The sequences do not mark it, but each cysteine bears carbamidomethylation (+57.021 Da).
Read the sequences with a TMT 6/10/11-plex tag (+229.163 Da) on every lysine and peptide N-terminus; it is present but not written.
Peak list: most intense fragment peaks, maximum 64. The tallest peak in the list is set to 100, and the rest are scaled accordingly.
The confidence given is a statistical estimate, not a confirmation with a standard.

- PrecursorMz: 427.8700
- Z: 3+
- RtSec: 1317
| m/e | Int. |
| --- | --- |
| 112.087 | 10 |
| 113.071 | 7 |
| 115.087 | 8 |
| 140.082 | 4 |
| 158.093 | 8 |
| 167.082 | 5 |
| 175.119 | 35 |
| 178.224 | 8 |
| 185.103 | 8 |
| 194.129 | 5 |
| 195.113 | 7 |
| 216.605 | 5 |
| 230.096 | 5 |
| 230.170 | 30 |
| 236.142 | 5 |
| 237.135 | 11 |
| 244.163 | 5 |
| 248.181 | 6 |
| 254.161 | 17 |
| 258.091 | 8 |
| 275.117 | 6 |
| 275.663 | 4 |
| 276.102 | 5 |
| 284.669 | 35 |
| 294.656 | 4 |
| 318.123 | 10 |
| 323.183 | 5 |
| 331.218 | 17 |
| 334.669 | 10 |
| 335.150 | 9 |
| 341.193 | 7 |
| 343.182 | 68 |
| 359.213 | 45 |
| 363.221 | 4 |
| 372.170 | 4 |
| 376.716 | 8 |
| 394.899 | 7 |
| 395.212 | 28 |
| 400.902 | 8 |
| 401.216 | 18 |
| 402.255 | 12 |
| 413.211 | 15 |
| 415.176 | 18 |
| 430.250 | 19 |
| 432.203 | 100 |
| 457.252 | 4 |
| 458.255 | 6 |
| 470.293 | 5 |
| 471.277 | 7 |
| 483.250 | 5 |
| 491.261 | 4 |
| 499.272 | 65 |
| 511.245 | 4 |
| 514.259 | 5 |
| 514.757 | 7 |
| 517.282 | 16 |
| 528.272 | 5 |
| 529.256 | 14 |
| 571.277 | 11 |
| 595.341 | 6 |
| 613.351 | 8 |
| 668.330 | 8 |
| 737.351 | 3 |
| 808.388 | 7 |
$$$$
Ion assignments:
- y3, 432.203
- y5^2, 343.182
- b3-H3PO4, 499.272
- b1, 359.213
- y1, 175.119
- tag ion, 230.170
- p-H3PO4^3, 395.212
- b2, 430.250
- y3-NH3, 415.176
- a1, 331.218
- PR internal, 254.161
- y7-H3PO4^2, 413.211
- a2, 402.255
- y4-NH3, 571.277
- y5-NH3^2, 334.669
- y2-NH3, 318.123
- imm R-NH3, 112.087
- y2, 335.150
- y5-NH3, 668.330
- PC internal, 258.091
- y1-NH3, 158.093
- b5-H3PO4^2, 376.716
- PC-CO internal, 230.096
- y3^2, 216.605
- y4^2, 294.656
- PRPC internal, 511.245
Likeliest peptide: EAS[Phospho]PRPCR, 0.99
Modified residues: phosphorylation on S3
Formula: C46[13C]4H86N16[15N]O18PS
Precursor mass error: -1.4 ppm
Cleavages seen: 7 of 7
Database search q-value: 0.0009
Measured neutral mass: 1280.588 Da
Order taken from the database: none

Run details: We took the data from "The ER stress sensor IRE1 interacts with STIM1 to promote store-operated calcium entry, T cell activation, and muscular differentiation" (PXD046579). Sampled organism(s): Mus musculus. Lysis, trypsin digestion, TMT labelling, pooling, Fe-NTA phosphopeptide enrichment; nanoLC C18 180 min gradient on Orbitrap Fusion Lumos, DDA with HCD MS2 in Orbitrap. Sample details: strain: mouse embryonic fibroblasts; material: cells; medium: 25 mM glucose medium; extract: Fe-NTA phosphopeptide enrichment; mixed genotypes: IRE1 knockout and IRE1 knockout with IRE1-HA re-expression. The sample was digested using trypsin. Setup: Orbitrap Fusion Lumos, HCD.